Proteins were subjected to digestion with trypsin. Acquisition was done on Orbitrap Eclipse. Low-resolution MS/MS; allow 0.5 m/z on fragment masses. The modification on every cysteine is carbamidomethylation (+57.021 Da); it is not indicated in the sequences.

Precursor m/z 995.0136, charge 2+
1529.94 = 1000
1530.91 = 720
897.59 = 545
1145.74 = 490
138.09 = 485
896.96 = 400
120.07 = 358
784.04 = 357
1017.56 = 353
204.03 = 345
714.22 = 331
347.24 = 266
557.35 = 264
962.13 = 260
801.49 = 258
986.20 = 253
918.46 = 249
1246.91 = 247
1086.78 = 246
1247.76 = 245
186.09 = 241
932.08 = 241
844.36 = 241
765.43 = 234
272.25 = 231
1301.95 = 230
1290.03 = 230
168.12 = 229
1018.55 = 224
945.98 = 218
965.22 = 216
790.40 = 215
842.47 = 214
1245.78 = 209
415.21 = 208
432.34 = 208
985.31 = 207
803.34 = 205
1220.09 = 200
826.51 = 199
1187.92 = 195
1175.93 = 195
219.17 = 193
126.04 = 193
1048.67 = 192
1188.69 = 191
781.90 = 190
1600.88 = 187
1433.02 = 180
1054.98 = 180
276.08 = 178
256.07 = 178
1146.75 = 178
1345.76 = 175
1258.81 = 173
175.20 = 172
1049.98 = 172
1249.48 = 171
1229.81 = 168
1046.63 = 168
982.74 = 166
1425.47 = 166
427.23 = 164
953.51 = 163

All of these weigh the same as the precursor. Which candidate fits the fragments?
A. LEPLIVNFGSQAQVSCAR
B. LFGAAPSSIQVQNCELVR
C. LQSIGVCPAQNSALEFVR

B fits best.

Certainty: very strong, 99%
Annotation: 175.20 -> y1 | 790.40 -> y6 | 918.46 -> y7 | 1017.56 -> y8 | 1145.74 -> y9 | 1258.81 -> y10 | 1345.76 -> y11 | 1529.94 -> y13 | 765.43 -> y13++ | 1600.88 -> y14 | 557.35 -> b6 | 844.36 -> b9 | 826.51 -> b9-H2O | 432.34 -> a5 | 986.20 -> p-H2O++ | 120.07 -> Imm-F | 1018.55 -> y8 13C | 1146.75 -> y9 13C | 1530.91 -> y13 13C